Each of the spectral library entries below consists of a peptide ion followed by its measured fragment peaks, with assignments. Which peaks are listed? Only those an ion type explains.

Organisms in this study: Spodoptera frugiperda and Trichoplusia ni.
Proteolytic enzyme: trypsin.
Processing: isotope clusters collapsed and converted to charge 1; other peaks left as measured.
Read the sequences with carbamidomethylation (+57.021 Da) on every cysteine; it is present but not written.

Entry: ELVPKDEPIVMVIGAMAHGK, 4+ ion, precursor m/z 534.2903
203.122	23	internal VM-CO
215.139	17	a2
231.116	23	internal VM
243.134	11	b2
324.192	6	b3-H2O
330.185	7	internal VMV
341.193	18	y3
412.231	9	y4
470.225	20	internal PKDE
543.272	13	y5
567.277	15	internal PKDEP
614.310	13	y6
671.330	100	y7
680.364	20	internal PKDEPI
784.414	85	y8
811.413	8	b7
883.483	26	y9
1003.550	16	b9-H2O
1014.526	23	y10
1021.552	8	b9
1102.615	7	b10-H2O
1113.593	10	y11
1120.630	15	b10
Probability correct: 0.99